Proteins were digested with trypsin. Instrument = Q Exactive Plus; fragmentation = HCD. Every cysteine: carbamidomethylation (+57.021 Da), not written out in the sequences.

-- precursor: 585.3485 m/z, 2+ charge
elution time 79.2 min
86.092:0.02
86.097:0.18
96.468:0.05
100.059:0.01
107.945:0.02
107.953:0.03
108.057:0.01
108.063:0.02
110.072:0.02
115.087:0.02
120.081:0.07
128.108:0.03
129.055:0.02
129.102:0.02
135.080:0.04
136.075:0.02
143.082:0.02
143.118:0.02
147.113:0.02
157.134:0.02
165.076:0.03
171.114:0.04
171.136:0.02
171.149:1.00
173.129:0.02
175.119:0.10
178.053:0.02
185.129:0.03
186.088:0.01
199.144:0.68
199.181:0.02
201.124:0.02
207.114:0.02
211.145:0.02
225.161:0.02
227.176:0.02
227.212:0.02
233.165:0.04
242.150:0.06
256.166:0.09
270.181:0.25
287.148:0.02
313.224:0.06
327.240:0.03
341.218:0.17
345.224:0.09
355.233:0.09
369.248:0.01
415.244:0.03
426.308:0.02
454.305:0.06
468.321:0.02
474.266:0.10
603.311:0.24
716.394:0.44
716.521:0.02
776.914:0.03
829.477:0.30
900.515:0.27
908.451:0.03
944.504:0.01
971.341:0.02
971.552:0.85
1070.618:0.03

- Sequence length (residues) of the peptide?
  It has 11 residues.

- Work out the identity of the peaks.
  y1 +R 175.12, y3 +GI 345.22, y4 +E 474.27, y5 +E 603.31, y6 +L 716.39, y7 +L 829.48, y7(2+) 415.24, y8 +A 900.52, y9 +A 971.55, y10 +V 1070.62, b2 +VV 199.14, b3 +A 270.18, b4 +A 341.22, b5 +L 454.31, a2 171.15, a4 313.22, a5 426.31, internal AA-CO 115.09, internal AA 143.08, internal VA-CO 143.12, internal AL-CO 157.13, internal VA 171.11, internal AL 185.13, internal LL-CO 199.18, internal LL 227.18, internal VAA 242.15, internal AAL 256.17, internal VAAL 355.23, internal AALL 369.25, immonium L/I 86.10

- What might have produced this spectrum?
  VVAALLEEGIR [99%]